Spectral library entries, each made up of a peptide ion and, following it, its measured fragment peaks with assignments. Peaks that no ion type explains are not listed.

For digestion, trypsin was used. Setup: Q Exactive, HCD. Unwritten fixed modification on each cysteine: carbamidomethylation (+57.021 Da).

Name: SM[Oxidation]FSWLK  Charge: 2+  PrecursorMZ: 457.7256
84.0814: 15 immonium K-NH3
86.0970: 100 immonium L/I
104.0532: 3 immonium M
120.0810: 52 immonium F
129.1025: 23 y1-H2O+
130.0863: 15 y1-NH3+
147.1126: 26 y1+
159.0915: 12 immonium W
171.0762: 14 b2-CH4SO+
235.0745: 16 b2+
260.1970: 12 y2+
318.1451: 2 b3-CH4SO+
382.1423: 1 b3+
403.1772: 9 int(FSW-H2O)
421.1862: 7 int(FSW)
425.7259: 24 p-CH4SO++
446.2795: 5 y3+
533.3078: 14 y4+
680.3766: 38 y5+
Confidence: 0.99

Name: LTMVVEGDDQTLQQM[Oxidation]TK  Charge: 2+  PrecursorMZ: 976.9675
147.1121: 10 y1+
197.1278: 22 b2-H2O+
215.1387: 25 b2+
328.1677: 88 b3-H2O+
332.1626: 17 int(TMV)
346.1778: 41 b3+
395.1931: 21 y3+
417.2533: 39 a4+
431.2308: 18 int(TMVV)
445.2476: 59 b4+
516.3222: 10 a5+
523.2580: 29 y4+
544.3157: 20 b5+
634.2906: 10 y5-NH3+
651.3136: 51 y5+
764.3931: 24 y6+
861.4026: 24 y15-NH3++
865.4330: 22 y7+
911.4232: 33 y16-H2O++
942.4323: 16 b9-H2O+
960.4318: 10 b9+
967.9499: 34 p-H2O++
993.5016: 25 y8+
1108.5222: 24 y9+
1223.5594: 25 y10+
1280.5786: 100 y11+
1345.6140: 27 y12-CH4SO+
1391.6108: 23 y12-H2O+
1409.6204: 99 y12+
1444.6863: 27 y13-CH4SO+
1508.6898: 79 y13+
1607.7507: 9 y14+
Confidence: 0.99

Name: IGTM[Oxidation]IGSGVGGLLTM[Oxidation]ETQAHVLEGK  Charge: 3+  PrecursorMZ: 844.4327
187.1080: 12 y2-NH3+
204.1344: 52 y2+
228.1339: 17 int(GGL)
249.0897: 23 int(TM[Oxidation])
254.1495: 12 b3-H2O+
272.1646: 12 b3+
306.1123: 17 int(GTM[Oxidation])
315.1685: 16 y3-H2O+
333.1781: 24 y3+
337.1649: 15 int(QAH)
401.1837: 26 b4-H2O+
419.1950: 54 b4+
446.2623: 37 y4+
504.2853: 28 a5+
514.2717: 14 b5-H2O+
532.2851: 24 b5+
545.3340: 20 y5+
680.3333: 24 y12++
682.3917: 24 y6+
753.4323: 22 y7+
832.4304: 42 b9+
838.4273: 29 p-H2O+++
850.4384: 36 y16++
881.4869: 17 y8+
928.4766: 33 y18++
946.4695: 22 b11+
968.5154: 21 y20-CH4SO++
971.9985: 20 y19++
982.5299: 30 y9+
991.5054: 13 y20-H2O++
1000.5117: 100 y20++
1041.5360: 13 b12-H2O+
1048.5426: 12 y21-NH3++
1057.0562: 38 y21++
1059.5497: 17 b12+
1111.5767: 24 y10+
1258.6146: 28 y11+
1295.6622: 14 y12-CH4SO+
1359.6615: 36 y12+
1472.7319: 11 y13+
Confidence: 0.99